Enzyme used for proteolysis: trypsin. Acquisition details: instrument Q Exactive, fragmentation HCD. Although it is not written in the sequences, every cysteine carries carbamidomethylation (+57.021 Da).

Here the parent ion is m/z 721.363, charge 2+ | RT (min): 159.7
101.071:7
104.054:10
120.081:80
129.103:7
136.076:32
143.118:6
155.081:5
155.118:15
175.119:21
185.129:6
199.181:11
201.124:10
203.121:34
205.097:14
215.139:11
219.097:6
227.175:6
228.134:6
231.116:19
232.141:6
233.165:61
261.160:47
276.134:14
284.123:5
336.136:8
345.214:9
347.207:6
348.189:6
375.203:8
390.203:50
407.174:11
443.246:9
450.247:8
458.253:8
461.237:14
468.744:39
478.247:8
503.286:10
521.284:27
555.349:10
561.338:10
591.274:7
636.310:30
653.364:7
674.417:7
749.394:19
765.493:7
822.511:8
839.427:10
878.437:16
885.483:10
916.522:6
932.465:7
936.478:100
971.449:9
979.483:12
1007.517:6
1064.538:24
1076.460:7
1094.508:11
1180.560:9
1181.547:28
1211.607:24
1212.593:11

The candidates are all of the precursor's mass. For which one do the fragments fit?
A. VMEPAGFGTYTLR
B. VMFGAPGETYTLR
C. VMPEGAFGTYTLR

(B)
b and y ions matched in the spectrum: 4 for A, 9 for B and 4 for C.

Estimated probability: 99%
Assigned peaks: [(175.119, "y1"), (653.364, "y5"), (839.427, "y7"), (936.478, "y8"), (468.744, "y8 2+"), (1007.517, "y9"), (1064.538, "y10"), (1211.607, "y11"), (231.116, "b2"), (203.121, "a2"), (276.134, "internal FGA"), (284.123, "internal PGE"), (336.136, "internal MFG"), (407.174, "internal MFGA"), (104.054, "immonium M"), (120.081, "immonium F"), (136.076, "immonium Y")]